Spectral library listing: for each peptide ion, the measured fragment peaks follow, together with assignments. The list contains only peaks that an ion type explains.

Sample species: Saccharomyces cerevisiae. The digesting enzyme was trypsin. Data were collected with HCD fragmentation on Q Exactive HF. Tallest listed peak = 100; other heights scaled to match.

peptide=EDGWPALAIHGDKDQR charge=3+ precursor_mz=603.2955
1039.5304 : 13 y9
968.4919 : 16 y8
855.4066 : 46 y7
718.3473 : 32 y6
660.8548 : 77 y12(2+)
612.3294 : 16 y11(2+)
576.8110 : 19 y10(2+)
546.2998 : 17 y4
428.2082 : 20 y7(2+)
353.2185 : 46 int PALA
303.1774 : 100 y2
282.1811 : 29 int PAL
244.1098 : 14 int GW
227.0661 : 28 b2-H2O
216.1150 : 13 int GW-CO
175.1189 : 37 y1
169.0973 : 36 int PA
159.0916 : 88 imm. W
110.0716 : 24 imm. H
Match confidence: 99%